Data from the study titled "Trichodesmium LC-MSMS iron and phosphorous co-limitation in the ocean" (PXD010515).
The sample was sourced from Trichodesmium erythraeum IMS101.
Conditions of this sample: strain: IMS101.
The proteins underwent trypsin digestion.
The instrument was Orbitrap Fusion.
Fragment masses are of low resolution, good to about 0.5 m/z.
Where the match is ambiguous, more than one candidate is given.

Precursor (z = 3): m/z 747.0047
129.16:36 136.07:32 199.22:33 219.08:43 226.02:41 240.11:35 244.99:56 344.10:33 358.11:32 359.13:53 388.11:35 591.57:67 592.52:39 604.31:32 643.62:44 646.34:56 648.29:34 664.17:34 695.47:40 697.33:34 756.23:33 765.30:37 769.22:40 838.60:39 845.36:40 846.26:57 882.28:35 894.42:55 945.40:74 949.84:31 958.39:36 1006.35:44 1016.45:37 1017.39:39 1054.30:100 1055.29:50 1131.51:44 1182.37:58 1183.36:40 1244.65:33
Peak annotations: 136.07: imm(Y) | 226.02: a3 | 359.13: y3 | 591.57: y10^2 | 765.30: y13^2 | 882.28: y7 | 1054.30: y9 | 1055.29: y9 iso1 | 1182.37: y10 | 1183.36: y10 iso1
Candidates, best first:
- [Gln->pyro-Glu]-QAALDEVFAEKGDDMNYPSR (probable)
Modifications: cyclisation to pyroglutamate on the N-terminus; Chemical formula: C96H143N25O35S; Error: +1.1 ppm; Intensity explained: 30%; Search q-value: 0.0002; Observed mass: 2237.992 Da